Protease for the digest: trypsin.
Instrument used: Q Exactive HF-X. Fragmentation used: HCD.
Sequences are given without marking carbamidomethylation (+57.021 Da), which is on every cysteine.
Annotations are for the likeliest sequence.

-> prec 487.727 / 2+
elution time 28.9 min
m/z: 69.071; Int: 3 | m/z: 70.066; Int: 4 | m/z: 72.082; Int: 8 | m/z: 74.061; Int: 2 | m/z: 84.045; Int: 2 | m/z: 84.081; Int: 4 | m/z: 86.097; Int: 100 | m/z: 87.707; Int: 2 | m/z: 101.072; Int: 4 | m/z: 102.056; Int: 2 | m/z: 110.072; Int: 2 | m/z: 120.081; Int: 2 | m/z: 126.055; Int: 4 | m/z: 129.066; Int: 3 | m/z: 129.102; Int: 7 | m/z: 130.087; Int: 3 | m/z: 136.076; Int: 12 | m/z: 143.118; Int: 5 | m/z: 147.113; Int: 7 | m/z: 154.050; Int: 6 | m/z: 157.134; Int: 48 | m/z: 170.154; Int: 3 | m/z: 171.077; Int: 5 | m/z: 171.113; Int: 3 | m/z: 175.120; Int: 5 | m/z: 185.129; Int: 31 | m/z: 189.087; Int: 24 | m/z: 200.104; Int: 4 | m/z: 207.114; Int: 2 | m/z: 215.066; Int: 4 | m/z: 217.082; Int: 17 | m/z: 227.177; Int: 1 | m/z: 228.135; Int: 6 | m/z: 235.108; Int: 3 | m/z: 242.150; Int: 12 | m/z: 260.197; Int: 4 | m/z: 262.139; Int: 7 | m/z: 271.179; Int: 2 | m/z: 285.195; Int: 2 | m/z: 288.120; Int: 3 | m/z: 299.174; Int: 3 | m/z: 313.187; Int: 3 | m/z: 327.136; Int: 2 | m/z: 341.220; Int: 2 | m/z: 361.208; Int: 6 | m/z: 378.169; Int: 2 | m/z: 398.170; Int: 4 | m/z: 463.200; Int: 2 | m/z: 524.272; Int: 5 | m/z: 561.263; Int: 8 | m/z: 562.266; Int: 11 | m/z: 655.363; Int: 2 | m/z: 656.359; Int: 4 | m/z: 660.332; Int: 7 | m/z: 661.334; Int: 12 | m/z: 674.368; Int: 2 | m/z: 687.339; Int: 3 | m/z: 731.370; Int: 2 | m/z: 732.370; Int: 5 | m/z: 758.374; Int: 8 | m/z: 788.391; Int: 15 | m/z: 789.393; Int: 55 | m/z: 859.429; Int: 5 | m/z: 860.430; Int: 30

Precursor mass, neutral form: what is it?
973.439 Da, the result of (m/z minus 1.00728) times 2.

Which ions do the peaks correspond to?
[(147.113, "y1"), (262.139, "y2"), (361.208, "y3"), (524.272, "y4"), (687.339, "y5"), (758.374, "y6"), (217.082, "b2"), (288.120, "b3"), (129.102, "y1-H2O"), (130.087, "y1-NH3"), (189.087, "a2"), (72.082, "V immonium"), (84.045, "E-H2O immonium"), (84.081, "K-NH3 immonium"), (102.056, "E immonium"), (136.076, "Y immonium")]

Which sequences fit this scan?
SEAYYVDK (almost certain)